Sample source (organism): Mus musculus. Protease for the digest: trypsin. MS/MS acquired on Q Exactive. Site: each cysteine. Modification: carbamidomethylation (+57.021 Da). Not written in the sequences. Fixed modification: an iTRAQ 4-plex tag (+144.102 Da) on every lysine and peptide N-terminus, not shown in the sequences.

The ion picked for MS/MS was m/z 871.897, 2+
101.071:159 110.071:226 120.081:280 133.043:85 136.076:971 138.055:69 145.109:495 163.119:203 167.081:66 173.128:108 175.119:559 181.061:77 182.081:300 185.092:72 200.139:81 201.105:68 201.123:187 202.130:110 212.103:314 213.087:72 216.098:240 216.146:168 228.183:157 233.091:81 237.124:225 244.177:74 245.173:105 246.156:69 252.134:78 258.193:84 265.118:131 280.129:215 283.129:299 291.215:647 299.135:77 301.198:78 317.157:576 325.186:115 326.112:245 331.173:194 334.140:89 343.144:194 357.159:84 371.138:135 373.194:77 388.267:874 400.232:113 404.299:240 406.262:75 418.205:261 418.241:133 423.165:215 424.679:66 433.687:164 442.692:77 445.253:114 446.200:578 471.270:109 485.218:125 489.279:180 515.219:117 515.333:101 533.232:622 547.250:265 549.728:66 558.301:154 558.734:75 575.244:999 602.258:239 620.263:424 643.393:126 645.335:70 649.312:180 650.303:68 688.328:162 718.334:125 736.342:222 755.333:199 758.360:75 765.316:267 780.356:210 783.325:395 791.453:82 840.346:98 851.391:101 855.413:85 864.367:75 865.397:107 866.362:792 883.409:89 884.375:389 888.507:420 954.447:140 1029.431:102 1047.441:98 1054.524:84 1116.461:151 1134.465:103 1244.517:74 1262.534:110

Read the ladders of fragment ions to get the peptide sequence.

The 2+ precursor at m/z 871.897 corresponds to a neutral mass of 1741.779 Da.

The b series is read from the N-terminus and starts from a proton (1.007):
b1 202.130: +201.123 = G with the terminal +144.10
b2 331.173: +129.043 = E
b3 418.205: +87.032 = S
b4 533.232: +115.027 = D
b5 620.263: +87.031 = S
b6 783.325: +163.062 = Y
b7 884.375: +101.050 = T
b8 1047.441: +163.066 = Y
b9 1134.465: +87.024 = S
b10 1262.534: +128.069 = Q
Step from the last b ion to MH+ less water: 462.24 = an unread stretch

The steps fix GESDSYTYSQ[gap 462.24], where a mass stands for residues that they leave open.

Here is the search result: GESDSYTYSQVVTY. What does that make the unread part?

The gap of 462.24 is VVTY, calculated 462.248.
Its calculated mass is 1741.780 Da, and the precursor gives 1741.779.

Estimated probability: 0.99
Peak identities:
| m/z | ion |
|---|---|
| 101.071 | Imm-Q |
| 136.076 | Imm-Y |
| 145.109 | intact tag |
| 182.081 | y1 |
| 202.130 | b1 |
| 265.118 | y2-H2O |
| 283.129 | y2 |
| 331.173 | b2 |
| 418.205 | b3 |
| 515.219 | b4-H2O |
| 533.232 | b4 |
| 602.258 | b5-H2O |
| 620.263 | b5 |
| 755.333 | a6 |
| 765.316 | b6-H2O |
| 783.325 | b6 |
| 866.362 | b7-H2O |
| 884.375 | b7 |
| 1029.431 | b8-H2O |
| 1047.441 | b8 |
| 1116.461 | b9-H2O |
| 1134.465 | b9 |
| 1244.517 | b10-H2O |
| 1262.534 | b10 |